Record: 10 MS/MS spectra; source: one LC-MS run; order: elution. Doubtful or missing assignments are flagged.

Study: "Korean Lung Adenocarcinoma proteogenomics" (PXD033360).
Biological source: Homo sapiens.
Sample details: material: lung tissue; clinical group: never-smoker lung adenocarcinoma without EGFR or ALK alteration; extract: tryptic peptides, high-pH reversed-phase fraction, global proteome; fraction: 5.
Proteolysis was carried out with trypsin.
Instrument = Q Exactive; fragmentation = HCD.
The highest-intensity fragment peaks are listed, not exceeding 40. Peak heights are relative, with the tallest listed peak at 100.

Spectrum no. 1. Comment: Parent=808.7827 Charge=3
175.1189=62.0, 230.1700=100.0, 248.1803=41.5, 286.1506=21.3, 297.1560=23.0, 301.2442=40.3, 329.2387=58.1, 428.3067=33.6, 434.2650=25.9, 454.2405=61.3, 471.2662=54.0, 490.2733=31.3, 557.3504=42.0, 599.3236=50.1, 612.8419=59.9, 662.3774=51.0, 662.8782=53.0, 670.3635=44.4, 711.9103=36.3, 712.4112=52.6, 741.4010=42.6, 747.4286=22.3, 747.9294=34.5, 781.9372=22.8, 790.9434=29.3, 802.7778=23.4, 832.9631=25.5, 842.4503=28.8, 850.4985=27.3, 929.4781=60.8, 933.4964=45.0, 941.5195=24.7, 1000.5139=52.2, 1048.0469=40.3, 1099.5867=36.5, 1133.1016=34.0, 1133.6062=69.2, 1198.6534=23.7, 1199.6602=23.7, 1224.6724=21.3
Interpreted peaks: 175.1189 y1 +R, 471.2662 y4 +PAQ, 599.3236 y6 +GA, 670.3635 y7 +A, 741.4010 y8 +A, 842.4503 y9 +T, 929.4781 y10 +S, 1000.5139 y11 +A, 1099.5867 y12 +V, 1198.6534 y13 +V, 933.4964 y19(2+), 329.2387 b1 +(+229.16)-V, 428.3067 b2 +V, 557.3504 b3 +E, 434.2650 b6(2+) +GPR, 1224.6724 b9 +EVE, 612.8419 b9(2+), 662.3774 b10(2+) +V, 711.9103 b11(2+) +V, 747.4286 b12(2+) +A, 790.9434 b13(2+) +S, 286.1506 y2-NH3, 454.2405 y4-NH3, 850.4985 b6-NH3, 490.2733 b7-NH3(2+), 781.9372 b13-H2O(2+), 832.9631 b14-NH3(2+), 301.2442 a1, 297.1560 int. PAQ, 230.1700 cleaved tag, 662.8782 b10(2+) M+1, 712.4112 b11(2+) M+1, 747.9294 b12(2+) M+1, 1199.6602 y13 M+1
Likeliest peptide: (+229.16)-VVEGPREVEVVASTAAGAPAQR via the M+2 peak
Estimated confidence: high, 99%
Formula: C101[13C]4H177N30[15N]O34 | Calculated monoisotopic mass: 2421.3179 Da | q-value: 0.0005 | Species: Homo sapiens | Observed mass: 2423.326 Da (M+2 peak)

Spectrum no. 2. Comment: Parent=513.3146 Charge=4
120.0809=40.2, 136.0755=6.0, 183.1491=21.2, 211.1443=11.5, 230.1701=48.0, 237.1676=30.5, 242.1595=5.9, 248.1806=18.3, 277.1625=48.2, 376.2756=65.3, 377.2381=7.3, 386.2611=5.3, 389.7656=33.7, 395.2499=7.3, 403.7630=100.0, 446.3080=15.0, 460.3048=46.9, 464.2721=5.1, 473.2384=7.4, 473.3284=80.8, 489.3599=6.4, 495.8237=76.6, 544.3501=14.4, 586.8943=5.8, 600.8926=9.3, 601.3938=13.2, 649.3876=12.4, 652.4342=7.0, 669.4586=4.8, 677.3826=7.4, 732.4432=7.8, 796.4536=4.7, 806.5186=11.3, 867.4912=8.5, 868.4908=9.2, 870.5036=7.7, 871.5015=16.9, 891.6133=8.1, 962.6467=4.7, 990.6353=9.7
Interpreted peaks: 376.2756 y1 +K(+229.16), 473.3284 y2 +P, 237.1676 y2(2+), 669.4586 b4, 806.5186 b5 +H, 403.7630 b5(2+), 460.3048 b6(2+) +L, 990.6353 b7 +A, 495.8237 b7(2+), 544.3501 b8(2+) +P, 600.8926 b9(2+) +L, 652.4342 b4-NH3, 395.2499 b5-NH3(2+), 962.6467 a7, 183.1491 int. PL-CO, 211.1443 int. PL, 473.2384 int. PLFD, 120.0809 Imm-F, 230.1701 cleaved tag, 601.3938 b9(2+) M+1
Likeliest peptide: (+229.16)-RVLAHLAPLFDNPK(+229.16) via the M+1 peak
Estimated confidence: fairly high, 95%
Formula: C90[13C]8H159N23[15N]2O22 | Calculated monoisotopic mass: 2048.2301 Da | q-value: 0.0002 | Species: Homo sapiens | Observed mass: 2049.229 Da (M+1 peak)

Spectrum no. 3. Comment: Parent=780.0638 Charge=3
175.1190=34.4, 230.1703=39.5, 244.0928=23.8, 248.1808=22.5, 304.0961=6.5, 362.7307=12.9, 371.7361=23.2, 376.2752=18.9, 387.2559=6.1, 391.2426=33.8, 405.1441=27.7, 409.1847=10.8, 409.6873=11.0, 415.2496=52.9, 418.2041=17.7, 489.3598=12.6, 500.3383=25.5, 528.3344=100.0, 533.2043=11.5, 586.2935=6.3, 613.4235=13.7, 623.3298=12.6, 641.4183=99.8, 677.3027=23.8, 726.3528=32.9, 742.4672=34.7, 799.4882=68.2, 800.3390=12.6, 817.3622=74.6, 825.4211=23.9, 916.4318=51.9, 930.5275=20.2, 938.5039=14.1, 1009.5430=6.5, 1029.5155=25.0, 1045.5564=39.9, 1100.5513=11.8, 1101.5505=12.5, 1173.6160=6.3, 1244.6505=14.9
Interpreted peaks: 175.1190 y1 +R, 418.2041 y3 +NE, 677.3027 y5 +C(+57.02)V, 415.2496 b2 +(+229.16)-GQ, 528.3344 b3 +L, 641.4183 b4 +I, 742.4672 b5 +T, 799.4882 b6 +G, 930.5275 b7 +M, 1045.5564 b8 +D, 1173.6160 b9 +Q, 1244.6505 b10 +A, 817.3622 y7-CH4SO, 916.4318 y8-CH4SO, 1029.5155 y9-CH4SO, 1100.5513 y10-CH4SO, 387.2559 a2, 500.3383 a3, 613.4235 a4, 244.0928 int. DQ, 304.0961 int. GMD, 405.1441 int. TGMD, 230.1703 cleaved tag, 1101.5505 y10-CH4SO M+1
Likeliest peptide: (+229.16)-GQLITGMDQALVGM(+15.99)C(+57.02)VNER via the M+1 peak
Estimated confidence: fairly high, 90%
Formula: C93[13C]4H166N27[15N]O32S3 | Calculated monoisotopic mass: 2336.1490 Da | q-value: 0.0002 | Species: Homo sapiens | Observed mass: 2337.170 Da (M+1 peak)

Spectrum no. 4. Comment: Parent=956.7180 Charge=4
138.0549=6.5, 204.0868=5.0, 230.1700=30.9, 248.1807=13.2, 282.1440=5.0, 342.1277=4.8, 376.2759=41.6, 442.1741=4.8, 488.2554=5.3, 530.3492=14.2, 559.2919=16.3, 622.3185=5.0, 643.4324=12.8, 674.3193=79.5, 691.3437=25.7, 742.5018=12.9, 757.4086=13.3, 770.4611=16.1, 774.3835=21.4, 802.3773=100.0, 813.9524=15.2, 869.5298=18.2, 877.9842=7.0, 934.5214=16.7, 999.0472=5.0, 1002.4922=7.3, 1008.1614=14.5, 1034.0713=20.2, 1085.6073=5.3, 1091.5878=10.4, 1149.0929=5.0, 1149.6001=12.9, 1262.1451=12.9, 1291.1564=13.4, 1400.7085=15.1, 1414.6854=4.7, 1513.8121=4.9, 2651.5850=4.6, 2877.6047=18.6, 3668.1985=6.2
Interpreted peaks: 376.2759 y1 +K(+229.16), 757.4086 y4 +EHD, 1513.8121 y11, 813.9524 y12(2+) +L, 877.9842 y13(2+) +Q, 934.5214 y14(2+) +L, 1034.0713 y16(2+) +AQ, 1091.5878 y17(2+) +D, 1149.0929 y18(2+) +D, 1262.1451 y20(2+) +PE, 488.2554 b2 +(+229.16)-EE, 559.2919 b3 +A, 674.3193 b4 +D, 802.3773 b5 +Q, 774.3835 a5, 282.1440 int. PPS, 342.1277 int. PED, 442.1741 int. PPSC(+57.02), 230.1700 cleaved tag, 1149.6001 y18(2+) M+1
Likeliest peptide: (+229.16)-EEADQPPSC(+57.02)GPEDDAQLQLALSLSREEHDK(+229.16) via the M+1 peak
Estimated confidence: fairly high, 90%
Formula: C154[13C]8H258N42[15N]2O60S | Calculated monoisotopic mass: 3821.8420 Da | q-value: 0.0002 | Species: Homo sapiens | Observed mass: 3822.843 Da (M+1 peak)

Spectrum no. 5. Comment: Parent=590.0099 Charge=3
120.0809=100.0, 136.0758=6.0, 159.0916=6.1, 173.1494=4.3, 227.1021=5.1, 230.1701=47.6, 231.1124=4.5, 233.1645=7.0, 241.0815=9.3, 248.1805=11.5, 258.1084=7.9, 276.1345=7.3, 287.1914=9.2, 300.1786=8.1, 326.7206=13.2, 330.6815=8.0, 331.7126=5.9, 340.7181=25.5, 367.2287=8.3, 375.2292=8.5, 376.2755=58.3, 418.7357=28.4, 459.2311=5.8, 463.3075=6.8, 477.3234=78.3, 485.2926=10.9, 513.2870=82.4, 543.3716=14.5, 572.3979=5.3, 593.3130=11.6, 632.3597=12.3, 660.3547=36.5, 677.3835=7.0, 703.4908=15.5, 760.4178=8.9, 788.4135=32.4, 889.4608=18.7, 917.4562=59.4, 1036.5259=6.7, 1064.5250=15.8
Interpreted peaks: 376.2755 y1 +K(+229.16), 477.3234 y2 +T, 703.4908 y4 +LL, 287.1914 b1 +(+229.16)-G, 513.2870 b3 +PE, 660.3547 b4 +F, 788.4135 b5 +Q, 917.4562 b6 +E, 1064.5250 b7 +F, 572.3979 y3-H2O, 485.2926 a3, 632.3597 a4, 760.4178 a5, 889.4608 a6, 1036.5259 a7, 227.1021 int. PE, 258.1084 int. QE, 276.1345 int. FQ, 120.0809 Imm-F, 230.1701 cleaved tag
Likeliest peptide: (+229.16)-GPEFQEFLLTK(+229.16) via the M+1 peak
Estimated confidence: high, 99%
Formula: C78[13C]8H133N15[15N]2O22 | Calculated monoisotopic mass: 1766.0020 Da | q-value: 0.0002 | Species: Homo sapiens | Observed mass: 1767.008 Da (M+1 peak)

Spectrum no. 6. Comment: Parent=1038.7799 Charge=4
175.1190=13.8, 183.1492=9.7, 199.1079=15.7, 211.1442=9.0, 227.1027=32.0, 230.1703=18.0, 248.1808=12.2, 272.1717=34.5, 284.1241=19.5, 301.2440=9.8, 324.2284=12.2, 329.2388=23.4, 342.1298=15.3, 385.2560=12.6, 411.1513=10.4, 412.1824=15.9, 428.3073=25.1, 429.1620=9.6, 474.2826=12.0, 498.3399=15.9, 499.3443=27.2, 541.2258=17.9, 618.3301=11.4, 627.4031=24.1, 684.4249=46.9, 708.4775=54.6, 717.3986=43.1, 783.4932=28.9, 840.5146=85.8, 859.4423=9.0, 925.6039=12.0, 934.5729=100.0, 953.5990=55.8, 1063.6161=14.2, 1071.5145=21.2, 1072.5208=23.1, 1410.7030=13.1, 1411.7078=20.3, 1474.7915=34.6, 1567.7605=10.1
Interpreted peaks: 175.1190 y1 +R, 272.1717 y2 +P, 385.2560 y3 +I, 498.3399 y4 +L, 708.4775 y6 +PI, 934.5729 y8 +PE, 1063.6161 y9 +E, 1474.7915 y13, 329.2388 b1 +(+229.16)-V, 428.3073 b2 +V, 499.3443 b3 +A, 627.4031 b4 +Q, 684.4249 b5 +G, 783.4932 b6 +V, 840.5146 b7 +G, 953.5990 b8 +I, 301.2440 a1, 925.6039 a8, 183.1492 int. IP-CO, 199.1079 int. PE-CO, 211.1442 int. IP, 227.1027 int. PE, 284.1241 int. PGE, 324.2284 int. PIL, 342.1298 int. PED, 412.1824 int. PGEQ, 429.1620 int. PEDS, 541.2258 int. PGEQE, 230.1703 cleaved tag
Likeliest peptide: (+229.16)-VVAQGVGIPEDSIFTM(+15.99)ADRGEC(+57.02)VPGEQEPEPILIPR via the M+1 peak
Estimated confidence: medium, 70%
Close rivals: (+229.16)-VVAQGVGIP(+15.99)EDSIFTMADRGEC(+57.02)VPGEQEPEPILIPR via the M+1 peak (very low, 15%); (+229.16)-VVAQGVGIPEDSIFTMADRGEC(+57.02)VP(+15.99)GEQEPEPILIPR via the M+1 peak (very low, 5%)
Localization is not certain.
Species: Homo sapiens | Observed mass: 4151.090 Da (M+1 peak)

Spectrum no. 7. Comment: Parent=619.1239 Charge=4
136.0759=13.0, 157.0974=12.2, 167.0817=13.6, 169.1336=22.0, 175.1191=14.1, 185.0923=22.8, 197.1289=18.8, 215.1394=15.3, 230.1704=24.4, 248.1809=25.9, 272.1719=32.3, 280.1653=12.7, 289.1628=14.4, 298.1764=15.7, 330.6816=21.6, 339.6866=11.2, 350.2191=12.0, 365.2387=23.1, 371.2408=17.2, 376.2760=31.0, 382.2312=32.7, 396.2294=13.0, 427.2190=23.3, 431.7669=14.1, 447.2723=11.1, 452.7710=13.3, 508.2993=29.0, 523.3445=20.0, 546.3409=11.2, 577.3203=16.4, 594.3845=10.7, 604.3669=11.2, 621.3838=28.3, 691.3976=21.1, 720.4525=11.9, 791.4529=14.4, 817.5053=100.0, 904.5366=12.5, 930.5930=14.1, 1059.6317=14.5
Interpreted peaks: 175.1191 y1 +R, 272.1719 y2 +P, 371.2408 y3 +V, 508.2993 y4 +H, 621.3838 y5 +L, 720.4525 y6 +V, 817.5053 y7 +P, 930.5930 y8 +L, 1059.6317 y9 +E, 280.1653 int. LPS-H2O, 298.1764 int. LPS, 350.2191 int. VLH, 427.2190 int. PSLE, 447.2723 int. PVLH, 546.3409 int. PVLHV, 136.0759 Imm-Y, 230.1704 cleaved tag
Likeliest peptide: (+229.16)-VPSYTLILPSLELPVLHVPR via the M+1 peak
Estimated confidence: fairly high, 90%
Formula: C115[13C]4H195N26[15N]O29 | Calculated monoisotopic mass: 2471.4719 Da | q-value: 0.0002 | Species: Homo sapiens | Observed mass: 2472.466 Da (M+1 peak)

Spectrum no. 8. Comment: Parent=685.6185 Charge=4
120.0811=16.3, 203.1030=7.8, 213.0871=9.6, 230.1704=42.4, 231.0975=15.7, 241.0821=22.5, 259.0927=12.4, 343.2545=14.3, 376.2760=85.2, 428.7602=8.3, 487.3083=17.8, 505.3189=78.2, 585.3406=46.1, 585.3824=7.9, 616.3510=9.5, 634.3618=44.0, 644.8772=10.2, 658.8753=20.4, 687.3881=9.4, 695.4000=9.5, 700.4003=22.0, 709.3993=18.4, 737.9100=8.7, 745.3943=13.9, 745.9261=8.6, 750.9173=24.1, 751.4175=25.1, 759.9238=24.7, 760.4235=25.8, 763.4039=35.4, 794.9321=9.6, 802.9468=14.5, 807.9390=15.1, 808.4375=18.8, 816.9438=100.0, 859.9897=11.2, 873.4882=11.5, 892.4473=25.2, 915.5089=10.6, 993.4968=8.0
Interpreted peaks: 376.2760 y1 +K(+229.16), 505.3189 y2 +E, 634.3618 y3 +E, 763.4039 y4 +E, 892.4473 y5 +E, 993.4968 y6 +T, 343.2545 b1 +(+229.16)-L, 585.3824 b3 +LE, 428.7602 b5(2+) +DR, 585.3406 b8(2+) +IAE, 658.8753 b9(2+) +F, 709.3993 b10(2+) +T, 759.9238 b11(2+) +T, 816.9438 b12(2+) +N, 873.4882 b13(2+) +L, 487.3083 y2-H2O, 616.3510 y3-H2O, 745.3943 y4-H2O, 750.9173 b11-H2O(2+), 807.9390 b12-H2O(2+), 808.4375 b12-NH3(2+), 203.1030 int. TT, 213.0871 int. TE-H2O, 231.0975 int. TE, 241.0821 int. EE-H2O, 259.0927 int. EE, 120.0811 Imm-F, 230.1704 cleaved tag, 751.4175 b11-H2O(2+) M+1, 760.4235 b11(2+) M+1
Likeliest peptide: (+229.16)-LLEDRIAEFTTNLTEEEEK(+229.16) via the M+1 peak
Estimated confidence: high, 99%
Formula: C114[13C]8H198N26[15N]2O42 | Calculated monoisotopic mass: 2737.4428 Da | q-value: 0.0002 | Species: Homo sapiens | Observed mass: 2738.445 Da (M+1 peak)

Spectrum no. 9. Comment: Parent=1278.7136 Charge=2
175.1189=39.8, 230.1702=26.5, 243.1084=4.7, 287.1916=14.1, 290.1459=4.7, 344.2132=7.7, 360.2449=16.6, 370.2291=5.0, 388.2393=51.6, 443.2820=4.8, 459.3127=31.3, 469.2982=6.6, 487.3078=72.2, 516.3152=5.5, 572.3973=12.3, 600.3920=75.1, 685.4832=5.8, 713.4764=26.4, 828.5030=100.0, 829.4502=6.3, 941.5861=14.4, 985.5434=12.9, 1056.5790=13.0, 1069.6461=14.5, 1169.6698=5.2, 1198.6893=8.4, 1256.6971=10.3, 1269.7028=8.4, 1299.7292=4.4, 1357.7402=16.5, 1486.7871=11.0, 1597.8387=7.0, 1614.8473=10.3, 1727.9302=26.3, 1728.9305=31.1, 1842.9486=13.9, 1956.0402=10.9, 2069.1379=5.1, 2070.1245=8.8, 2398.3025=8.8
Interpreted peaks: 175.1189 y1 +R, 290.1459 y2 +D, 516.3152 y4 +LL, 829.4502 y7 +ANQ, 985.5434 y9 +GV, 1056.5790 y10 +A, 1169.6698 y11 +L, 1256.6971 y12 +S, 1357.7402 y13 +T, 1486.7871 y14 +E, 1614.8473 y15 +Q, 1727.9302 y16 +L, 1842.9486 y17 +D, 1956.0402 y18 +L, 2069.1379 y19 +L, 287.1916 b1 +(+229.16)-G, 388.2393 b2 +T, 487.3078 b3 +V, 600.3920 b4 +L, 713.4764 b5 +L, 828.5030 b6 +D, 941.5861 b7 +L, 1069.6461 b8 +Q, 1198.6893 b9 +E, 1299.7292 b10 +T, 370.2291 b2-H2O, 469.2982 b3-H2O, 360.2449 a2, 459.3127 a3, 572.3973 a4, 685.4832 a5, 1269.7028 precursor-NH3(2+), 243.1084 int. NQ, 230.1702 cleaved tag, 1728.9305 y16 M+1, 2070.1245 y19 M+1
Likeliest peptide: (+229.16)-GTVLLDLQETSLAGVANQLLDR via the M+1 peak
Estimated confidence: high, 99%
Formula: C108[13C]4H192N29[15N]O37 | Calculated monoisotopic mass: 2554.4169 Da | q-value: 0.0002 | Species: Homo sapiens | Observed mass: 2555.413 Da (M+1 peak)

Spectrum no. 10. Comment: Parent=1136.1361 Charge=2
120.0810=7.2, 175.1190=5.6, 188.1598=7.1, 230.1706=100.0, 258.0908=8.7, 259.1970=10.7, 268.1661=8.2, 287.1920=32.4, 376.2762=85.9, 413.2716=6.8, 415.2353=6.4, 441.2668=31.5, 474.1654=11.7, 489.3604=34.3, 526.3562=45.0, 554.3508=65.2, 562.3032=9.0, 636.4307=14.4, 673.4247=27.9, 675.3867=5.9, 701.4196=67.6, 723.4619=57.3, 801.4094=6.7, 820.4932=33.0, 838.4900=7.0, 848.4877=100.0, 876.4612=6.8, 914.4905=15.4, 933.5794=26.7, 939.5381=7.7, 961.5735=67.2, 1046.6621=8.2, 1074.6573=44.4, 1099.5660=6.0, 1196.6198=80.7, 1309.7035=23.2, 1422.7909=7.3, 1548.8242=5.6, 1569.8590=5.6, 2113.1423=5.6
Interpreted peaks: 376.2762 y1 +K(+229.16), 489.3604 y2 +I, 636.4307 y3 +F, 723.4619 y4 +S, 838.4900 y5 +D, 939.5381 y6 +T, 1099.5660 y7 +C(+57.02), 1196.6198 y8 +P, 1309.7035 y9 +L, 1422.7909 y10 +I, 1569.8590 y11 +F, 287.1920 b1 +(+229.16)-G, 441.2668 b3 +PG, 554.3508 b4 +L, 701.4196 b5 +F, 848.4877 b6 +F, 961.5735 b7 +I, 1074.6573 b8 +L, 259.1970 a1, 413.2716 a3, 526.3562 a4, 673.4247 a5, 820.4932 a6, 933.5794 a7, 1046.6621 a8, 258.0908 int. PC(+57.02), 268.1661 int. PGL, 415.2353 int. PGLF, 474.1654 int. PC(+57.02)TD, 562.3032 int. PGLFF, 675.3867 int. PGLFFI, 120.0810 Imm-F, 230.1706 cleaved tag
Likeliest peptide: (+229.16)-GPGLFFILPC(+57.02)TDSFIK(+229.16) via the M+1 peak
Estimated confidence: high, 99%
Formula: C103[13C]8H170N20[15N]2O26S | Calculated monoisotopic mass: 2269.2586 Da | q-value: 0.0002 | Species: Homo sapiens | Observed mass: 2270.258 Da (M+1 peak)